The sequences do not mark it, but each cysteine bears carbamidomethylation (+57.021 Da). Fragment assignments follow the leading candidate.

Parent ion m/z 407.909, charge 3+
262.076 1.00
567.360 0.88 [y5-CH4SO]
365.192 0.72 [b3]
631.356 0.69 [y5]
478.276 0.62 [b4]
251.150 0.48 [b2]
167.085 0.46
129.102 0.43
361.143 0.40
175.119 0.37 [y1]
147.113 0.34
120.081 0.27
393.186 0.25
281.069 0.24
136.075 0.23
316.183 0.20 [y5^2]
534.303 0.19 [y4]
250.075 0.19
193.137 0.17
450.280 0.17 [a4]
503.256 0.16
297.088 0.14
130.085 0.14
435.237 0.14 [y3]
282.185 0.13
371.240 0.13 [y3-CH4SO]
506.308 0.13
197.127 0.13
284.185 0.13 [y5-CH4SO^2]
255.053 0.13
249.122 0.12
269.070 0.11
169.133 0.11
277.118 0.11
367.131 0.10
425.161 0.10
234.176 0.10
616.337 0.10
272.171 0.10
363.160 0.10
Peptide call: IHNLIPVM(+15.99)LR (confidence 99%)
Modifications: oxidation on M8; Formula: C55H96N16O13S; Share of listed intensity explained: 44%; From protein: Atypical kinase COQ8A, mitochondrial (COQ8A, Q8NI60); Protein's organism: Homo sapiens; Precursor neutral mass: 1220.705 Da; Order taken from the database: I1-H2, M8-L9

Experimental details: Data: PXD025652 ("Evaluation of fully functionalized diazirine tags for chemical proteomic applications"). Taxonomy: Homo sapiens. The digestion used trypsin. Fragmentation: HCD; instrument: Orbitrap Fusion Lumos.